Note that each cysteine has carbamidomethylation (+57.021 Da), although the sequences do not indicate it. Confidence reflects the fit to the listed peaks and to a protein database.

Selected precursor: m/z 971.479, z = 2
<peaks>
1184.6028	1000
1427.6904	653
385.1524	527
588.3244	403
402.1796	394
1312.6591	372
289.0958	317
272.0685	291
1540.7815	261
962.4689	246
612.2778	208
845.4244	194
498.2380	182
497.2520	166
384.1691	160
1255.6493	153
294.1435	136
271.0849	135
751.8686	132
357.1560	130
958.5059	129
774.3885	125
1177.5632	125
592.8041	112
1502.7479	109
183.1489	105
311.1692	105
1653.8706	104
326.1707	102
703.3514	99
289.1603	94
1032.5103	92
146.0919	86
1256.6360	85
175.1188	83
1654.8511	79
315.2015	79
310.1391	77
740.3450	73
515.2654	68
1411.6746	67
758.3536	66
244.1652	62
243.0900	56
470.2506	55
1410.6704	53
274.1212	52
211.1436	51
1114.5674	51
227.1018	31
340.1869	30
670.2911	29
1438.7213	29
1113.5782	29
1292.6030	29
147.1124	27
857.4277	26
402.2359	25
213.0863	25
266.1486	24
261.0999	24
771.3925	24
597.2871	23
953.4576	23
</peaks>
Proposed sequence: QCLLN(deam)GAPELAADWLNR
Reliability: 99%
Modified residues: deamidation on N5
Chemical formula: C84H132N24O27S
Explained intensity: 78%
Source protein: Chromatin-remodeling ATPase INO80 (INO80, Q9ULG1)
Protein's organism: Homo sapiens
Neutral mass: 1940.943 Da
Assigned peaks:
175.1188  y1
227.1018  int(PE)
261.0999  a2
271.0849  b2-H2O
272.0685  b2-NH3
274.1212  int(CL)
289.0958  b2
289.1603  y2
340.1869  int(PEL)
384.1691  b3-H2O
385.1524  b3-NH3
402.1796  b3
497.2520  b4-H2O
498.2380  b4-NH3
515.2654  b4
588.3244  y4
592.8041  y10^2
597.2871  int(PELAAD)
612.2778  b5-H2O
670.2911  b6-NH3
703.3514  y5
740.3450  b7-H2O
758.3536  b7
774.3885  y6
845.4244  y7
958.5059  y8
962.4689  precursor-H2O^2
1184.6028  y10
1255.6493  y11
1312.6591  y12
1410.6704  y13-NH3
1411.6746  y13-NH3 iso1
1427.6904  y13
1540.7815  y14
1653.8706  y15

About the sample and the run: Taxon: Homo sapiens. Recorded for this sample: strain: K562; treatment: none (nuclear proteome); extract: nuclear extract, FASP digest; method: label-free, SAX fractionation; fraction: SAX pH 3. Digestion protease: trypsin. Fragmentation was done with HCD.